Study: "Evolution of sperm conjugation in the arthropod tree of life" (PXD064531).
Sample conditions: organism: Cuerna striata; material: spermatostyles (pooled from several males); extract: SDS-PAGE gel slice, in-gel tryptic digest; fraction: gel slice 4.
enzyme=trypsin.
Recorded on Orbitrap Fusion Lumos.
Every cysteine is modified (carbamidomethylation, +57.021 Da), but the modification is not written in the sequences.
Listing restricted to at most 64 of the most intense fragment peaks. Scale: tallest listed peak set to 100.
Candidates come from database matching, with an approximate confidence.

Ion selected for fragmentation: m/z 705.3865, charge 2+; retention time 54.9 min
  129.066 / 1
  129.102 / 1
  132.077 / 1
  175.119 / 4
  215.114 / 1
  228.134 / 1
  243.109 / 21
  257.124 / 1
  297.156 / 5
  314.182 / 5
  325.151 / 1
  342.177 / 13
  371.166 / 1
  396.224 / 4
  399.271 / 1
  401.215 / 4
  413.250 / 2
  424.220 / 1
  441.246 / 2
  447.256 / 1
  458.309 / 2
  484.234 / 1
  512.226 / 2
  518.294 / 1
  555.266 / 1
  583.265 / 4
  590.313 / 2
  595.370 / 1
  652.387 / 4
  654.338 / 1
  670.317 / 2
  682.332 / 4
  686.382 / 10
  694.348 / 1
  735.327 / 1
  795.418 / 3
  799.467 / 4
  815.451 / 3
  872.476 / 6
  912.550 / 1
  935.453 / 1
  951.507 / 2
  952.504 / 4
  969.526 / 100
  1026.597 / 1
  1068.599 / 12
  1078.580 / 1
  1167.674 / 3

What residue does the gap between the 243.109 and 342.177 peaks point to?
Observed difference: 99.068. Matching residue: valine (V). Residue mass: 99.068.

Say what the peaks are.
{"175.119": "y1 +R", "458.309": "y4 +AVL", "595.370": "y5 +H", "652.387": "y6 +G", "815.451": "y7 +Y", "872.476": "y8 +G", "969.526": "y9 +P", "1068.599": "y10 +V", "1167.674": "y11 +V", "243.109": "b3 +GGQ", "342.177": "b4 +V", "441.246": "b5 +V", "952.504": "y9-NH3", "325.151": "b4-NH3", "424.220": "b5-NH3", "215.114": "a3", "314.182": "a4", "413.250": "a5", "228.134": "internal-QV", "512.226": "internal-PGYGH", "583.265": "internal-PGYGHA"}

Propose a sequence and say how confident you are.
GGQVVPGYGHAVLR [99%]